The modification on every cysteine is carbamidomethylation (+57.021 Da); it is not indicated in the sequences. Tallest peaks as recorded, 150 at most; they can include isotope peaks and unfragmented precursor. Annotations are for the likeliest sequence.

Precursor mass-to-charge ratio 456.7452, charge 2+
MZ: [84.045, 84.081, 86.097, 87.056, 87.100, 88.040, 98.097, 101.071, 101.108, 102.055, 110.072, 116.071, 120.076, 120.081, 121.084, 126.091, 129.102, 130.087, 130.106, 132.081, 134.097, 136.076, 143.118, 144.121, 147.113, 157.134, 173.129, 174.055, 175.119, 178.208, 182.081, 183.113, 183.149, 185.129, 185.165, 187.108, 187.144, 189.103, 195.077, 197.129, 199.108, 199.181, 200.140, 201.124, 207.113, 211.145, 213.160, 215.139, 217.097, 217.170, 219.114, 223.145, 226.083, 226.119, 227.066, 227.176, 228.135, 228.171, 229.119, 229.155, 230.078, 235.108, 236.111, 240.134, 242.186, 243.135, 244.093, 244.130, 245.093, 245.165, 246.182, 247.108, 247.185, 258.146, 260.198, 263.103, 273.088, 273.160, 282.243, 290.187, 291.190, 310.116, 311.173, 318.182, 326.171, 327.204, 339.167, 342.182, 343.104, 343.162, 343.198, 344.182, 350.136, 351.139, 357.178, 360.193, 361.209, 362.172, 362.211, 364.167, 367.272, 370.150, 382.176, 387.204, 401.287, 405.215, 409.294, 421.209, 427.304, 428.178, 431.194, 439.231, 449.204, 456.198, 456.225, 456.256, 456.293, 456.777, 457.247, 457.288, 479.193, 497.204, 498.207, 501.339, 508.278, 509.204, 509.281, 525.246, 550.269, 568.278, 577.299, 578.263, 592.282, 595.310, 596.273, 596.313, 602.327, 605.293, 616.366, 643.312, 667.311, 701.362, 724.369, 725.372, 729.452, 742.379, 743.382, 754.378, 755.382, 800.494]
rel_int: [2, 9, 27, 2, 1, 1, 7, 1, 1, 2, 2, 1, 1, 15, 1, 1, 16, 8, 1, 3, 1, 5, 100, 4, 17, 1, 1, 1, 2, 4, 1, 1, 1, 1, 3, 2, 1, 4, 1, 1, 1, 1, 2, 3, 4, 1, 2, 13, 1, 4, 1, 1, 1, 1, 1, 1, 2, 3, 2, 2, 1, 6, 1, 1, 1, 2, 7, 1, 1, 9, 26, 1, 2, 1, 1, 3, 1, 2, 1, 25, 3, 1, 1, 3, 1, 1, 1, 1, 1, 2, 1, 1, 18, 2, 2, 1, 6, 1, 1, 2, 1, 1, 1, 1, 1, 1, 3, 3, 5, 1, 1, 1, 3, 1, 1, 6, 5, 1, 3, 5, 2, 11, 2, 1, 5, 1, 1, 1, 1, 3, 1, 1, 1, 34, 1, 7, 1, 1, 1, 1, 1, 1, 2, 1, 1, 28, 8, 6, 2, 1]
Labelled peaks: {"86.097": "immonium L/I", "246.182": "y2", "147.113": "y1", "129.102": "y1-H2O", "120.081": "immonium F", "84.081": "immonium K-NH3", "130.087": "y1-NH3", "235.108": "b2", "361.209": "y3", "508.278": "y4", "207.113": "a2", "318.182": "int. GIF", "228.171": "y2-H2O", "229.155": "y2-NH3", "247.185": "y2 isotope", "405.215": "b4", "667.311": "b6", "87.100": "immonium L/I isotope", "509.281": "y4 isotope", "130.106": "y1-H2O isotope", "343.198": "y3-H2O", "258.146": "int. SGI", "387.204": "b4-H2O", "362.172": "int. FN[+0.9840]V", "217.097": "b2-H2O", "101.108": "immonium K", "236.111": "b2 isotope", "240.134": "int. SGI-H2O", "121.084": "immonium F isotope", "344.182": "y3-NH3", "362.211": "y3 isotope"}
Candidate sequences:
1. FSGIFN[+0.9840]VK - secure, 99%
Modifications: deamidation on N6 | Monoisotopic mass: 911.4753 Da | Mass error: +0.6 ppm | Explained intensity: 27% | Observed mass: 911.476 Da | Residues the ladder does not order: F1-S2, G3-I4

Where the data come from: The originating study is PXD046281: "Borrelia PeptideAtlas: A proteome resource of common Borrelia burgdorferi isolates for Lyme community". Sample species: Borreliella burgdorferi. Recorded for this sample: run type: fraction series; strain: B31-5A4; extract: total proteome, high pH reversed-phase fractionation; fraction: fraction 5.